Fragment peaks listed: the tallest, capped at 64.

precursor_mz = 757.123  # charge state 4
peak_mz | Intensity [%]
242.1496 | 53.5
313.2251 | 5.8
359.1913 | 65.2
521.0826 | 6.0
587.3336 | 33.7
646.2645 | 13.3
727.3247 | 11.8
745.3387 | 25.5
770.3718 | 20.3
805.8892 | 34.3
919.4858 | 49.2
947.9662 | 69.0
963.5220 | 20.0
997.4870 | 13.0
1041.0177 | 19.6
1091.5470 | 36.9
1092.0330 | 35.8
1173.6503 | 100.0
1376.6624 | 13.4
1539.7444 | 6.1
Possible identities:
#1 SASGDIDVVTSVGNLAYFEQQQSAAKPDK - fairly high
Intensity explained: 52%
Bonds covered: 10 of 28
Organism: Pseudomonas putida
Assigned peaks:
y17(2+): 947.9662
y3: 359.1913
y20(2+): 1091.5470
y14(2+): 805.8892
b8: 745.3387
y13(2+): 770.3718
y19(2+): 1041.0177
y12: 1376.6624
b7: 646.2645
y18(2+): 997.4870
b8-H2O: 727.3247
y13: 1539.7444

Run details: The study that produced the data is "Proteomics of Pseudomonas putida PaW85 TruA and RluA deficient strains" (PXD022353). This one is from Pseudomonas putida KT2440. Sample conditions: strain: PaW85 (KT2440 isogenic); material: whole cells; genotype: wild type; medium: M9 glucose + casamino acids; time: mid-log phase. Proteins were proteolysed with trypsin. Recorded on LTQ Orbitrap XL.